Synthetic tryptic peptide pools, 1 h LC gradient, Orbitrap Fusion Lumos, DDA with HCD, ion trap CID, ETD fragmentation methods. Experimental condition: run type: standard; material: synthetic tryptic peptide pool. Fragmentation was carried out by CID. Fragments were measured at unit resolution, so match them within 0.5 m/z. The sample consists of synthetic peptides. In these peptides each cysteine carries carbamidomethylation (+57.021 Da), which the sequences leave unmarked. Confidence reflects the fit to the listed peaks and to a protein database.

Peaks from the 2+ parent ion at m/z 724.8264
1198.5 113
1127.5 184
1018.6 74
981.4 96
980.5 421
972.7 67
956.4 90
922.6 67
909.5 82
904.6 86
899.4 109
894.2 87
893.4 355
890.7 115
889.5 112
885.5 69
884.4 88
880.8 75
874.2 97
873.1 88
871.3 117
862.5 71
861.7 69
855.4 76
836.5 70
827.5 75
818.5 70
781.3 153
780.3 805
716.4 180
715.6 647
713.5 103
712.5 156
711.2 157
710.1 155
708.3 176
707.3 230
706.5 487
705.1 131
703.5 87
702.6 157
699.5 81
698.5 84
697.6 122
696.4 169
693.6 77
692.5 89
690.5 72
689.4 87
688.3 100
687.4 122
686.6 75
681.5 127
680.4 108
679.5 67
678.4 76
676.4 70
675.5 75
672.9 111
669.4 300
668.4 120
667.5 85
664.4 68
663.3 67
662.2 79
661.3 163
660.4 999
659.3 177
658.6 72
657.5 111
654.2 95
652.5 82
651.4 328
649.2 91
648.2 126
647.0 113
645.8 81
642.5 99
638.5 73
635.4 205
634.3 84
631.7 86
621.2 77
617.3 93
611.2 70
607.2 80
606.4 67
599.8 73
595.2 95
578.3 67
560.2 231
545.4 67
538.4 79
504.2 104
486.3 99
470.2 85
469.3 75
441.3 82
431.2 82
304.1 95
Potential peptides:
  YSAFSLGYEFHAG 99%
PTMs: none
Chemical formula: C69H89N15O20
Mass error: -1.8 ppm
Share of listed intensity explained: 29%
Bonds covered: 7 of 12
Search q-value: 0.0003
Precursor neutral mass: 1447.638 Da
Peptide ends: one end was not made by the enzyme
Order not shown by the fragments: Y1-S2, G7-Y8, F10-G13
Peaks accounted for:
- b(3)-H2O, 304.1
- y(4), 431.2
- a(4), 441.3
- b(4), 469.3
- y(5), 560.2
- y(11)^2, 599.8
- b(6), 669.4
- parent-H2O^2, 715.6
- y(7), 780.3
- y(7)+i, 781.3
- b(8)-H2O, 871.3
- b(8), 889.5
- y(8), 893.4
- y(8)+i, 894.2
- y(9), 980.5
- y(9)+i, 981.4
- y(10), 1127.5
- y(11), 1198.5